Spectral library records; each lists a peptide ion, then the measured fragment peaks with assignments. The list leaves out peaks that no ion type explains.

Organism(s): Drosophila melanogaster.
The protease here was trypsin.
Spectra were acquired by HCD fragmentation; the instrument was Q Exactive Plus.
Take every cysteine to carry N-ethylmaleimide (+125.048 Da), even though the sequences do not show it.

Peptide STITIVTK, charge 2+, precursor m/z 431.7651
60.045 12 a1
72.082 15 imm(V)
74.061 5 imm(T)
84.081 17 imm(K-17)
86.097 100 imm(L/I)
129.103 26 y1-18
130.087 7 y1-17
147.113 20 y1
161.092 33 a2
171.076 5 b2-18
173.129 14 VT-28 internal
187.144 10 TI-28 internal
189.087 32 b2
197.129 4 TI-18 internal
201.124 4 VT internal
215.139 11 TI internal
248.161 18 y2
284.160 7 b3-18
310.212 5 ITI-18 internal
328.224 4 ITI internal
337.726 4 y6^2
347.229 10 y3
422.761 11 prec-18^2
460.316 8 y4
561.361 33 y5
674.445 31 y6
Probability: 0.99

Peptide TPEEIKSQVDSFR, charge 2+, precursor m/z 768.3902
120.081 18 imm(F)
171.113 28 a2
175.119 42 y1
199.107 23 b2
310.139 20 b3-18
328.150 16 b3
356.145 15 PEE internal
409.219 60 y3
457.193 78 b4
469.229 15 PEEI internal
524.244 18 y4
542.282 19 a5
570.278 47 b5
604.816 21 y10^2
623.316 20 y5
660.331 15 y11-18^2
669.338 48 y11^2
698.372 15 b6
717.863 83 y12^2
751.374 23 y6
759.382 94 prec-18^2
966.500 100 y8
1079.585 45 y9
1127.556 18 b10
1208.630 30 y10
1337.671 33 y11
Probability: 0.99

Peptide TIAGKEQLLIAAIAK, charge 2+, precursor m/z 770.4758
129.102 100 y1-18
130.086 22 y1-17
147.113 50 y1
186.124 26 GK internal
187.144 80 a2
197.129 16 b2-18
200.139 12 y2-18
201.124 13 y2-17
215.139 54 b2
218.150 55 y2
242.150 31 QL internal
257.161 27 AGK internal
286.176 13 b3
331.234 22 y3
402.271 20 y4
471.294 9 b5
473.308 24 y5
477.786 13 b9^2
534.328 16 b10^2
569.845 34 b11^2
586.393 18 y6
599.382 14 y11^2
600.337 14 b6
605.365 20 b12^2
627.894 29 y12^2
663.412 93 y13^2
699.477 19 y7
812.558 12 y8
841.483 10 b8
940.620 24 y9
954.562 18 b9
1069.662 45 y10
1209.722 18 b12
1254.779 17 y12
1325.818 32 y13
Probability: 0.99